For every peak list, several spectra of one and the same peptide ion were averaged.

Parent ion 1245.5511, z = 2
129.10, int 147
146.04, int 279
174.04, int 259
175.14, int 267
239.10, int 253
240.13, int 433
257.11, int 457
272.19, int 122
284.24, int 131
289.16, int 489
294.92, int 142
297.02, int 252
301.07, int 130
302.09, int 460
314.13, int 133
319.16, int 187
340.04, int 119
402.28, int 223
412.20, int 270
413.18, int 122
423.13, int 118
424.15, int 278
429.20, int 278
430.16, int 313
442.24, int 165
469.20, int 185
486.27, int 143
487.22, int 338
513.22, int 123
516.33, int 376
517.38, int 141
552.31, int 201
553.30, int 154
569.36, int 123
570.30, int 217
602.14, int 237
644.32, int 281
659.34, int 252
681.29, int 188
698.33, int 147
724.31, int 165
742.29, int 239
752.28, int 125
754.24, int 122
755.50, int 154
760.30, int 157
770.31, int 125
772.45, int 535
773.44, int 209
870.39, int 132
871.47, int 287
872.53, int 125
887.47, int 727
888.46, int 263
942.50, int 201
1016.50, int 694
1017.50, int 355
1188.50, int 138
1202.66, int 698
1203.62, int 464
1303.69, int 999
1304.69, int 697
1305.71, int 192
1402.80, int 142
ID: [+42.0106]-MQQGDGTEAQVTWEDQQNINR
Conf.: very high
PTMs: acetylation on the N-terminus | Stretches of unproven order: E8-Q10
Peak labels: 146.04 -> a1 | 174.04 -> b1 | 175.14 -> y1 | 272.19 -> y2-NH3 | 289.16 -> y2 | 302.09 -> b2 | 402.28 -> y3 | 412.20 -> b3-H2O | 430.16 -> b3 | 469.20 -> b4-H2O | 487.22 -> b4 | 516.33 -> y4 | 517.38 -> y4 13C | 602.14 -> b5 | 644.32 -> y5 | 659.34 -> b6 | 742.29 -> b7-H2O | 755.50 -> y6-NH3 | 760.30 -> b7 | 772.45 -> y6 | 773.44 -> y6 13C | 870.39 -> y7-NH3 | 887.47 -> y7 | 888.46 -> y7 13C | 1016.50 -> y8 | 1017.50 -> y8 13C | 1202.66 -> y9 | 1203.62 -> y9 13C | 1303.69 -> y10 | 1304.69 -> y10 13C | 1402.80 -> y11

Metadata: The sample comes from Zea mays. The experiment used HCD for fragmentation. The fragment scans are low resolution (about ±0.5 m/z).